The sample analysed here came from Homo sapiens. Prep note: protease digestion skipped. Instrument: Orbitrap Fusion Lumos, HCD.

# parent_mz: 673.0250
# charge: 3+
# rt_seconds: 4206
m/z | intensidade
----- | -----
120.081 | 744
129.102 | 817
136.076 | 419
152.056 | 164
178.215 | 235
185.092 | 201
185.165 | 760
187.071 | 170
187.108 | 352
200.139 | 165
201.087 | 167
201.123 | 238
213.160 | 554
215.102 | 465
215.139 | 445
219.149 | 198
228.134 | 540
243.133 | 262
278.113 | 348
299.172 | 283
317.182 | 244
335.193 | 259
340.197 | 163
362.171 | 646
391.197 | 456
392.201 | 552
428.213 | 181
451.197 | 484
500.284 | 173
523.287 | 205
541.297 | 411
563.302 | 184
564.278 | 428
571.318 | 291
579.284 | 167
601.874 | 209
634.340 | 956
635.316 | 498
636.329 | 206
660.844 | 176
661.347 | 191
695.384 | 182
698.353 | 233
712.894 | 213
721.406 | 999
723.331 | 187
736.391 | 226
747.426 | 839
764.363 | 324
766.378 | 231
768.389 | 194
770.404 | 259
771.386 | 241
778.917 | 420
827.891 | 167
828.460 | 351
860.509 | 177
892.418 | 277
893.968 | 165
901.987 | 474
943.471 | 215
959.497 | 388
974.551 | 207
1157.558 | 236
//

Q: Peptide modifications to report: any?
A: Modifications to report: none.

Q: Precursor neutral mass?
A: Computed: 2016.053 Da. Method: (m/z − 1.00728) × 3.

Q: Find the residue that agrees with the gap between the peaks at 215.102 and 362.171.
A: gap=147.069; residue=phenylalanine (F); residue mass=147.068

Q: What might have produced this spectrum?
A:
1. VDFVDPNKQNLIAEVSTK [almost certain]

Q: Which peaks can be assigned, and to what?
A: 120.081 immonium F | 129.102 y1-H2O | 187.108 a2 | 215.102 b2 | 317.182 y3-H2O | 335.193 y3 | 340.197 internal PNK | 362.171 b3 | 563.302 y5 | 579.284 b10++ | 634.340 y6 | 695.384 internal PNKQNL | 712.894 y13-NH3++ | 721.406 y13++ | 747.426 y7 | 770.404 y14-NH3++ | 778.917 y14++ | 860.509 y8 | 901.987 y16++ | 959.497 y17++ | 974.551 y9 | 1157.558 b10

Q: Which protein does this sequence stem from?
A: Carbamoyl-phosphate synthase [ammonia], mitochondrial (CPS1, P31327), residues 190 to 207.

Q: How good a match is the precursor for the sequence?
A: The m/z should be 673.0249 in theory, so the error is +0.2 ppm.

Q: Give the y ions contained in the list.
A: y3, y5, y6, y7, y8, y9, y13, y14, y16 and y17.

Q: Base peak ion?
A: m/z 721.406 = y13++; the last 13 residues (PNKQNLIAEVSTK), charge 2+.